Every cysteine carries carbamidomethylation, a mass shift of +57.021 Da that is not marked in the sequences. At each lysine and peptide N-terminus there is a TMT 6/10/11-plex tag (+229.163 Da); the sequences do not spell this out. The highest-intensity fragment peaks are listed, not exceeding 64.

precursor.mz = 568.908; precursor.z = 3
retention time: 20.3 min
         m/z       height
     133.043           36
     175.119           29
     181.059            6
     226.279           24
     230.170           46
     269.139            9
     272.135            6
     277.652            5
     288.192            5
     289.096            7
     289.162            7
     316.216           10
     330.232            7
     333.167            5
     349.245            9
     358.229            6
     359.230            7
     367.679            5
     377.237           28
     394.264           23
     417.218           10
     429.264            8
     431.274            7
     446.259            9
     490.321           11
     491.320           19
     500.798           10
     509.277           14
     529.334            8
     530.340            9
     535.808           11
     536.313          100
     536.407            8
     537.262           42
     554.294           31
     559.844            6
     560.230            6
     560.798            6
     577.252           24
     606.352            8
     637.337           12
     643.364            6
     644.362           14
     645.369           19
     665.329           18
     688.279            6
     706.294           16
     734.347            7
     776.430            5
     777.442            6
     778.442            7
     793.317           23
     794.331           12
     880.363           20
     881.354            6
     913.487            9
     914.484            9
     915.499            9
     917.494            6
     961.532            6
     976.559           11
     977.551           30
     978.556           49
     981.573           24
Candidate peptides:
  FCQCSSECQNR (near certain, 99%)
Chemical formula: C63[13C]4H106N21[15N]O24S3 | Calculated monoisotopic mass: 1703.7017 Da | Bonds covered: 10 of 10 | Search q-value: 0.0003 | Protein match: Histone-lysine N-methyltransferase EZH2 (EZH2, Q15910) | Position in protein: 546-556 | Protein's organism: Homo sapiens | Measured neutral mass: 1703.702 Da
Peak identities: 133.043 -> C(cam) immonium; 175.119 -> y1; 230.170 -> intact tag; 272.135 -> y2-NH3; 289.162 -> y2; 349.245 -> a1; 377.237 -> b1; 417.218 -> y3; 509.277 -> a2; 537.262 -> b2; 560.230 -> y4-NH3; 577.252 -> y4; 637.337 -> a3; 665.329 -> b3; 688.279 -> y5-H2O; 706.294 -> y5; 793.317 -> y6; 880.363 -> y7

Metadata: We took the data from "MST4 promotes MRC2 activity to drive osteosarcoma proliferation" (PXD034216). Source species: Homo sapiens. Protease: trypsin. Fragmentation was carried out by HCD, with Orbitrap Fusion as the instrument.